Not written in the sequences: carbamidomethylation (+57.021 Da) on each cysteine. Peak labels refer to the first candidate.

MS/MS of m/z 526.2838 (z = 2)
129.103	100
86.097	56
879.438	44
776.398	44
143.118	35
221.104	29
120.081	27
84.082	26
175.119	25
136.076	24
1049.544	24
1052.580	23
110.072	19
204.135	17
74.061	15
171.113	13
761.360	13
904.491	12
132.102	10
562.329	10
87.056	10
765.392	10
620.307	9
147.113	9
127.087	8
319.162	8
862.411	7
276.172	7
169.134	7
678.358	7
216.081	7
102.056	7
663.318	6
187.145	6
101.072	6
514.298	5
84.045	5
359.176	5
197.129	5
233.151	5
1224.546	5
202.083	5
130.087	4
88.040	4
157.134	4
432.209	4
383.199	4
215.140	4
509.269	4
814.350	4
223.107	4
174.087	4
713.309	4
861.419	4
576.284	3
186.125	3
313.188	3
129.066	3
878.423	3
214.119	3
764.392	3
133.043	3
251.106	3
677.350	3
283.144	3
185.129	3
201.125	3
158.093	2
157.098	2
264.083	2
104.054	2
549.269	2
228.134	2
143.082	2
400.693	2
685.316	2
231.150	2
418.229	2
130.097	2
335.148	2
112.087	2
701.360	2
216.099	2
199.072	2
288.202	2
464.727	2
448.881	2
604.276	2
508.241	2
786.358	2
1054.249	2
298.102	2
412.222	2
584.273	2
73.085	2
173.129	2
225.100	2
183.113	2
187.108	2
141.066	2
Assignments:
* 147.113 = y1
* 204.135 = y2
* 319.162 = y3
* 418.229 = y4
* 549.269 = y5
* 620.307 = y6
* 776.398 = y8
* 904.491 = y9
* 276.172 = b2
* 129.103 = y1-H2O
* 130.087 = y1-NH3
* 186.125 = y2-H2O
* 187.108 = y2-NH3
* 701.360 = y7-H2O
* 84.082 = Imm-K-NH3
* 88.040 = Imm-D
* 104.054 = Imm-M
* 120.081 = Imm-F
Peptide candidates:
1. FKGVAMVDGK: 99%
Modified residues: none
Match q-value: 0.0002
Species: Enterobacter cloacae
Order taken from the database: G3-V4

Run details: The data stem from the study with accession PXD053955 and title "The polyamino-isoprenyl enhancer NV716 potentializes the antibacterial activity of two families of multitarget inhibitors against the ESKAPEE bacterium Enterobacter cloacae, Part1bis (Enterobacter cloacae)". Sample origin: Enterobacter cloacae. Sample details: strain: ATCC 23355; material: cell lysate; extract: streptavidin enrichment of click-labelled proteins. Proteins were cut into peptides with trypsin. Mass spectrometer used: Q Exactive Plus. Fragments with a clear isotope pattern were recalculated as singly charged ions.